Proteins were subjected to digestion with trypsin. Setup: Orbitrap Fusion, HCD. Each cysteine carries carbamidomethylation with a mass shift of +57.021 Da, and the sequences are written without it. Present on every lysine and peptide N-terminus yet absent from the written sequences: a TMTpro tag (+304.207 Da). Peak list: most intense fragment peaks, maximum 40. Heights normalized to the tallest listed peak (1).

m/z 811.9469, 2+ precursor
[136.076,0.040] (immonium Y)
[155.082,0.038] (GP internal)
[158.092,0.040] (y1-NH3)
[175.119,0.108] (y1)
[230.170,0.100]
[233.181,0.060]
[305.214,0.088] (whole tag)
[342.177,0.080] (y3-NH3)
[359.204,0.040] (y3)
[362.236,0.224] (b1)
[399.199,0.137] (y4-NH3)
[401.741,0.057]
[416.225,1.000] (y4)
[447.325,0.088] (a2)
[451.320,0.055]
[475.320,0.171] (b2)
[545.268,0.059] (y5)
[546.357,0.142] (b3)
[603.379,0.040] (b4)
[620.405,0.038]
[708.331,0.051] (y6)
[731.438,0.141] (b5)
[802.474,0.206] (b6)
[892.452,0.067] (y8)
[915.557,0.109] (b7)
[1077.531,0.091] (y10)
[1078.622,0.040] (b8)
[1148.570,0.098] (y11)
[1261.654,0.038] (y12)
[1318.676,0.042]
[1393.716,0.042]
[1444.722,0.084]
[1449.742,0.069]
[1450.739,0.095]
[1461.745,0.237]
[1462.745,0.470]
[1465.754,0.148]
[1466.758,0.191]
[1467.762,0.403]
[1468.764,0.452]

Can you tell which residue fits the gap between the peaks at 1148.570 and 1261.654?
The peaks are 113.084 apart, matching leucine or isoleucine (L/I) with residue mass 113.084.

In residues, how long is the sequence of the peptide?
A total of 13 residues.

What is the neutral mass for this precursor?
1621.879 Da [(m/z − 1.00728) × 2].

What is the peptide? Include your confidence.
- GLAGQALYEGPSR (confident)